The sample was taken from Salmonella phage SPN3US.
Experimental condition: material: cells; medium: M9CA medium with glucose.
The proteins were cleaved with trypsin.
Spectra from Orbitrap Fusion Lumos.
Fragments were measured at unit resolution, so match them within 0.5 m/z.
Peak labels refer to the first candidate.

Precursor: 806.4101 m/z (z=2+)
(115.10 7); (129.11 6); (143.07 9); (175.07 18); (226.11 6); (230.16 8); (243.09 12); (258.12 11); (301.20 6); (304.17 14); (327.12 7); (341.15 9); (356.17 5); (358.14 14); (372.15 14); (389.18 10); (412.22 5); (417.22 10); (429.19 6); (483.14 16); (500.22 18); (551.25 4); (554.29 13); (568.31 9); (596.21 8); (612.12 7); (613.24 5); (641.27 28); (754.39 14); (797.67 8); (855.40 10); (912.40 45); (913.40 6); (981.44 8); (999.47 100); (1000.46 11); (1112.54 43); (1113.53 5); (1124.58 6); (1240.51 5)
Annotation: 175.07 is y1 +R, 304.17 is y2 +E, 417.22 is y3 +I, 554.29 is y4 +H, 641.27 is y5 +S, 754.39 is y6 +I, 855.40 is y7 +T, 912.40 is y8 +G, 999.47 is y9 +S, 1112.54 is y10 +L, 1240.51 is y11 +Q, 143.07 is b2 +AA, 258.12 is b3 +D, 372.15 is b4 +N, 500.22 is b5 +Q, 613.24 is b6 +L, 981.44 is y9-H2O, 483.14 is b5-NH3, 596.21 is b6-NH3, 115.10 is a2, 230.16 is a3, 913.40 is y8 M+1, 1000.46 is y9 M+1, 1113.53 is y10 M+1
Interpretation: AADNQLSGTISHIER, confident
Modifications: none | Order not fixed by the main ion series: none